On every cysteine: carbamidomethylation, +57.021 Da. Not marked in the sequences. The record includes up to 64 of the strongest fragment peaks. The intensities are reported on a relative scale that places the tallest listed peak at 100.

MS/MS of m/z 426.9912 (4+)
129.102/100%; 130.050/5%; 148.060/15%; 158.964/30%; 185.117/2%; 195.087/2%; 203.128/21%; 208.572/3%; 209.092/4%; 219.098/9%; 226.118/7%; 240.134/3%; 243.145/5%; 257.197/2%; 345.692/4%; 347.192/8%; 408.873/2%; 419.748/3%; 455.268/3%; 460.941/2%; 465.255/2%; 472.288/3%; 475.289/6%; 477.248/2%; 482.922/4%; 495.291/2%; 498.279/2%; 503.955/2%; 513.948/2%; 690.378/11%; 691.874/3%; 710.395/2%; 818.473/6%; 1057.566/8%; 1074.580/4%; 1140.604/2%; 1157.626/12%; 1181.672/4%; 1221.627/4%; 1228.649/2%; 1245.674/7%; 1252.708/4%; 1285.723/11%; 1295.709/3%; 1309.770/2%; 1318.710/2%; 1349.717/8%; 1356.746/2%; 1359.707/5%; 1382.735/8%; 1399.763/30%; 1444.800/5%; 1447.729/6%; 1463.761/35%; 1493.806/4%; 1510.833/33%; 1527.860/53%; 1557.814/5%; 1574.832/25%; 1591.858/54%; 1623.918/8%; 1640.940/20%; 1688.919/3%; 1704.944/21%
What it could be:
1. IKNKM(+15.99)QQKSQKKAE - near certain
Mods: oxidation on M5; Monoisotopic mass: 1703.9352 Da; Precursor error: +0.3 ppm; Explained intensity: 50%; Bond coverage: 11 of 13; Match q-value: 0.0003; Measured neutral mass: 1703.936 Da; Order taken from the database: S9-Q10
Peak identities:
129.102/100% unknown; 130.050/5% y1-H2O; 148.060/15% y1; 158.964/30% unknown; 185.117/2% unknown; 195.087/2% unknown; 203.128/21% unknown; 208.572/3% unknown; 209.092/4% unknown; 219.098/9% y2; 226.118/7% unknown; 240.134/3% unknown; 243.145/5% unknown; 257.197/2% unknown; 345.692/4% y6++; 347.192/8% y3; 408.873/2% unknown; 419.748/3% unknown; 455.268/3% unknown; 460.941/2% unknown; 465.255/2% y8-NH3++; 472.288/3% int(KSQK); 475.289/6% y4; 477.248/2% unknown; 482.922/4% unknown; 495.291/2% unknown; 498.279/2% unknown; 503.955/2% unknown; 513.948/2% unknown; 690.378/11% y6; 691.874/3% unknown; 710.395/2% unknown; 818.473/6% y7; 1057.566/8% y9-NH3; 1074.580/4% y9; 1140.604/2% unknown; 1157.626/12% y10-CH4SO; 1181.672/4% unknown; 1221.627/4% y10; 1228.649/2% unknown; 1245.674/7% unknown; 1252.708/4% unknown; 1285.723/11% y11-CH4SO; 1295.709/3% unknown; 1309.770/2% unknown; 1318.710/2% unknown; 1349.717/8% y11; 1356.746/2% unknown; 1359.707/5% unknown; 1382.735/8% unknown; 1399.763/30% y12-CH4SO; 1444.800/5% unknown; 1447.729/6% unknown; 1463.761/35% y12; 1493.806/4% unknown; 1510.833/33% unknown; 1527.860/53% y13-CH4SO; 1557.814/5% unknown; 1574.832/25% y13-NH3; 1591.858/54% y13; 1623.918/8% unknown; 1640.940/20% unknown; 1688.919/3% unknown; 1704.944/21% parent

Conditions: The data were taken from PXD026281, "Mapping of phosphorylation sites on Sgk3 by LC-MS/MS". The analysed material came from Homo sapiens. Sample details: strain: HEK 293T cells (expression host); material: purified recombinant Sgk3 protein; extract: GluC digest. The proteins had been digested by Glu-C. The measurements were made on Q Exactive. Where isotope peaks gave a fragment's charge, it was converted to its singly charged m/z.